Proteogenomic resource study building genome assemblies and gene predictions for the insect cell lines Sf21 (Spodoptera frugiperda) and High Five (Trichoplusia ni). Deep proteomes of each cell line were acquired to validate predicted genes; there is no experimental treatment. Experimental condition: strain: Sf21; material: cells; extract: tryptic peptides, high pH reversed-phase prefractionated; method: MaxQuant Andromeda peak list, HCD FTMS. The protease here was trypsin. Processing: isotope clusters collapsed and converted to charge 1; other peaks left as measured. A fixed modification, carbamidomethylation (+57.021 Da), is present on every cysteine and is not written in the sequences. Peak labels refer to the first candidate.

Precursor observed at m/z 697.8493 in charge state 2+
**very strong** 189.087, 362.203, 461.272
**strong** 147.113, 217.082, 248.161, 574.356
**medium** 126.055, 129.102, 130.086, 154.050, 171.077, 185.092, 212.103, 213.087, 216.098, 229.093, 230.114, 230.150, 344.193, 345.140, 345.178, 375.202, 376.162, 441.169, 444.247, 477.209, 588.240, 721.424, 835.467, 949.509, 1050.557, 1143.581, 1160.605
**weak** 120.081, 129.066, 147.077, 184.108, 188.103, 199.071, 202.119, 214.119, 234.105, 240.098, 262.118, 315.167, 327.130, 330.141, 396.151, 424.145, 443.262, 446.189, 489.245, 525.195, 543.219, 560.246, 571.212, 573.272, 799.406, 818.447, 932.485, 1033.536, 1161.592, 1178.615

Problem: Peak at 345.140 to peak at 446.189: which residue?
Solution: A difference of 101.049 is observed; it matches threonine (T), residue mass 101.048.

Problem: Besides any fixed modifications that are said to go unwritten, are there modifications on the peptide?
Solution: No, nothing to report.

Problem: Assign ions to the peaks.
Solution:
* 147.113 = y1
* 248.161 = y2
* 362.203 = y3
* 461.272 = y4
* 574.356 = y5
* 721.424 = y6
* 835.467 = y7
* 949.509 = y8
* 1050.557 = y9
* 1178.615 = y10
* 217.082 = b2
* 345.140 = b3
* 446.189 = b4
* 129.102 = y1-H2O
* 130.086 = y1-NH3
* 230.150 = y2-H2O
* 344.193 = y3-H2O
* 345.178 = y3-NH3
* 443.262 = y4-H2O
* 444.247 = y4-NH3
* 818.447 = y7-NH3
* 932.485 = y8-NH3
* 1033.536 = y9-NH3
* 1160.605 = y10-H2O
* 1161.592 = y10-NH3
* 199.071 = b2-H2O
* 327.130 = b3-H2O
* 189.087 = a2
* 188.103 = internal TN-CO
* 202.119 = internal QT-CO
* 212.103 = internal QT-H2O
* 214.119 = internal VN
* 216.098 = internal TN
* 229.093 = internal NN
* 230.114 = internal QT
* 262.118 = internal NF
* 315.167 = internal VNT
* 330.141 = internal TNN
* 375.202 = internal NFI
* 376.162 = internal NNF
* 477.209 = internal TNNF
* 489.245 = internal NNFI
* 120.081 = imm F

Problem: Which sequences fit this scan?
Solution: SEQTNNFIVNTK
Estimated probability: 99%